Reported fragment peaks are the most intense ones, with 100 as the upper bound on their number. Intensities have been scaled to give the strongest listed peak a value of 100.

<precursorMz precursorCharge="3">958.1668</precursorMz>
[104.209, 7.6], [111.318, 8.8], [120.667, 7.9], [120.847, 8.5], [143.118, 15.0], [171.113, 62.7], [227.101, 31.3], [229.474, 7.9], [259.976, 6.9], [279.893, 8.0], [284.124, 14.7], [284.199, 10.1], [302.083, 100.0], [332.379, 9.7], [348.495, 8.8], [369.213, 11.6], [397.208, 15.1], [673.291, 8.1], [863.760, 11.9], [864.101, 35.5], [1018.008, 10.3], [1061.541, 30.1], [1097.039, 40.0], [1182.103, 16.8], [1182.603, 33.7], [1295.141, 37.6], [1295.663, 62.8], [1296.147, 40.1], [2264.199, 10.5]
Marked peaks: 143.118 [a2]; 171.113 [b2]; 284.124 [internal PEG]; 284.199 [b3]; 397.208 [internal LPEG]; 1018.008 [y17²⁺]; 1061.541 [y18²⁺]; 1097.039 [y19²⁺]; 1182.103 [y21²⁺]; 1182.603 [y21²⁺ isotope]; 1295.141 [y23²⁺]
Top hit: AVLPEGLASGIEDEFNESW(kyn)RPALLVR - 30%

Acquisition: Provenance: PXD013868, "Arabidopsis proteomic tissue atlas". Sample species: Arabidopsis thaliana. The sample: strain: Columbia-0; genotype: wild type. The protease used was trypsin. Instrument = Q Exactive HF; fragmentation = HCD.